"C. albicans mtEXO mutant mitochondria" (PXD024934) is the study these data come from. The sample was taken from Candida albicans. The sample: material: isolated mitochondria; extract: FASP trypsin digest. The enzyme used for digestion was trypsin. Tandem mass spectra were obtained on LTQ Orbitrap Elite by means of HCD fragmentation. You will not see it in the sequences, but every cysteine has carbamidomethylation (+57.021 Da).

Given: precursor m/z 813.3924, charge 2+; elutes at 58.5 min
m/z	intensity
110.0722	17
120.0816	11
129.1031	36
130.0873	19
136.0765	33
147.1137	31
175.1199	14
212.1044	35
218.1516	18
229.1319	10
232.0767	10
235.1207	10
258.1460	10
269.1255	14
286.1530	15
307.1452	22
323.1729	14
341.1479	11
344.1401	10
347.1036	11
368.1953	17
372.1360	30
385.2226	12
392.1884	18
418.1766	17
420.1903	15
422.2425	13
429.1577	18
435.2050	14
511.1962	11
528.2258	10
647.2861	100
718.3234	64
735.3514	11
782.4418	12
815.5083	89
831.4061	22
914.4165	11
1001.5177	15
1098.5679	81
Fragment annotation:
147.1137: y(1) +K
307.1452: y(2) +C
435.2050: y(3) +Q
647.2861: y(5) +PD
718.3234: y(6) +A
831.4061: y(7) +I
1001.5177: y(9) +GL
1098.5679: y(10) +P
735.3514: y(13)++ +PNC
368.1953: b(4)
528.2258: b(5) +C
130.0873: y(1)-NH3
418.1766: y(3)-NH3
511.1962: b(5)-NH3
129.1031: a(2)
212.1044: internal PN
269.1255: internal GPN
341.1479: internal PDQ
372.1360: internal PNC
429.1577: internal GPNC
Top candidate: VGPNCPGLIAPDQCK (99%)
Elemental formula: C68H112N20O22S2; Monoisotopic mass: 1624.7701 Da; From protein: Succinate--CoA ligase [ADP-forming] subunit alpha, mitochondrial (LSC1, Q5A8X6); Protein positions: 143-157; Protein's organism: Candida albicans; Cleavage: one end was not made by the enzyme; Order taken from the database: V1-G2, P3-N4, G7-L8, P11-D12